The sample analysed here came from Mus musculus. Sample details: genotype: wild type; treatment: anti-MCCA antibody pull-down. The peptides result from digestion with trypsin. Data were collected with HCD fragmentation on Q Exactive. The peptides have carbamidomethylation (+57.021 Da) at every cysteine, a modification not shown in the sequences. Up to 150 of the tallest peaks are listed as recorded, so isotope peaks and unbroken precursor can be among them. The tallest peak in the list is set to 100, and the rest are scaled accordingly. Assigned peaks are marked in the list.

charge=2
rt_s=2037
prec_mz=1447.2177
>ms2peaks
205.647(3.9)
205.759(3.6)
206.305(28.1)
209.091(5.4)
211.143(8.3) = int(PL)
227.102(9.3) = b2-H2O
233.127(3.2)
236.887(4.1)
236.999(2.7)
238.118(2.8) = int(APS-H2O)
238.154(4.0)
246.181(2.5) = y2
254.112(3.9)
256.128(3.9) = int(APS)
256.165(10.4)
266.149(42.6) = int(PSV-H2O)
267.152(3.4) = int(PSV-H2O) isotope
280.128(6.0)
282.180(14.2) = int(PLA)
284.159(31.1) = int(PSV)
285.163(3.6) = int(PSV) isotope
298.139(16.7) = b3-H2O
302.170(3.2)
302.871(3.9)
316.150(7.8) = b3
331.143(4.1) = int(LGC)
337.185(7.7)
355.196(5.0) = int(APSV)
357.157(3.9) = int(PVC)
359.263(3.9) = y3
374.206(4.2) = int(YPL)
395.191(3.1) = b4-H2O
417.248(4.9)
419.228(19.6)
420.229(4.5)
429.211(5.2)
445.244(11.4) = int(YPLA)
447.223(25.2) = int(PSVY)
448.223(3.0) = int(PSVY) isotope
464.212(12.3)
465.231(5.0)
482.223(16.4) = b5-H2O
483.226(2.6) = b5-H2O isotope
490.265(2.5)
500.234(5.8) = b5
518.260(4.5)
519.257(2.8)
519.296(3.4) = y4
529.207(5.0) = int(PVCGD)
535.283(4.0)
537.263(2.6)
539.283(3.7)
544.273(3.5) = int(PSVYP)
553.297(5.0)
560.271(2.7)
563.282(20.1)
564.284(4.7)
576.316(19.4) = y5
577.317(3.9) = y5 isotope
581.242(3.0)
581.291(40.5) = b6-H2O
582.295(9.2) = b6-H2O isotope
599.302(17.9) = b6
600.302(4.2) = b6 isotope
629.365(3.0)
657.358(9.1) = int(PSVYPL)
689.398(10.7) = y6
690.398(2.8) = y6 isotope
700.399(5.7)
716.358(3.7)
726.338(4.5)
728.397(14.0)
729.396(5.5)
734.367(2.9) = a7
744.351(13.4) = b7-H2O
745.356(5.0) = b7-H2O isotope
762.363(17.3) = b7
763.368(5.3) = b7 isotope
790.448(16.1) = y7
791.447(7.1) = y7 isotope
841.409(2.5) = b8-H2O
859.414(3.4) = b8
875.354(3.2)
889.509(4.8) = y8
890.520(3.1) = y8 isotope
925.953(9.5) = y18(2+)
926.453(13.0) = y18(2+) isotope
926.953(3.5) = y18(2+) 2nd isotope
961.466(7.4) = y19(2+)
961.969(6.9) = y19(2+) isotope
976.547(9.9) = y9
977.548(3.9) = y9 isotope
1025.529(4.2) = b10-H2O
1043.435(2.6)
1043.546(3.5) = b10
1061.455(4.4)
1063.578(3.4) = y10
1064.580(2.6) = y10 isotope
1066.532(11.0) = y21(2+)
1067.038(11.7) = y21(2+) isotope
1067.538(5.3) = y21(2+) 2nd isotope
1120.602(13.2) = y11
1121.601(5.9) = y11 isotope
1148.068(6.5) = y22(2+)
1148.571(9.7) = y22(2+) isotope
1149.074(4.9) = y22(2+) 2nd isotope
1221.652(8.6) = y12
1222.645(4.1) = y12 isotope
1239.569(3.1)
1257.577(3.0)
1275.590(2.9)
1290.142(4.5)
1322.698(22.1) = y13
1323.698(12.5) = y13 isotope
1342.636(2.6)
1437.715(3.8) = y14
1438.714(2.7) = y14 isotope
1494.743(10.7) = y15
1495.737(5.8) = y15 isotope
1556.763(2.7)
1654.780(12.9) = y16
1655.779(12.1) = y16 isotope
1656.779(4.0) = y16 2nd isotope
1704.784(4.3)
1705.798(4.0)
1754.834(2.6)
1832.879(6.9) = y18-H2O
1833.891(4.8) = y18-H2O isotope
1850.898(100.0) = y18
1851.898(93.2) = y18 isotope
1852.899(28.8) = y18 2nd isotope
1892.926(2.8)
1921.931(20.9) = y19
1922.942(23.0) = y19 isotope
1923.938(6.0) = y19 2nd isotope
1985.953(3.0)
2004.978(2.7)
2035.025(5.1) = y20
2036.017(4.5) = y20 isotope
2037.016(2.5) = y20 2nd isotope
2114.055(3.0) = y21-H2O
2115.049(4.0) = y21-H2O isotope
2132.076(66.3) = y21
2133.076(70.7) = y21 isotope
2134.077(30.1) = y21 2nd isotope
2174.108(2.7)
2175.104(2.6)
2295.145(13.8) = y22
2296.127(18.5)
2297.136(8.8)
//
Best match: (+42.01)-TTAPSVYPLAPVCGDTTGSSVTLGCLVK
Match confidence: 85%
Runners-up: none close
Modifications: acetylation on the N-terminus | Observed mass: 2892.421 Da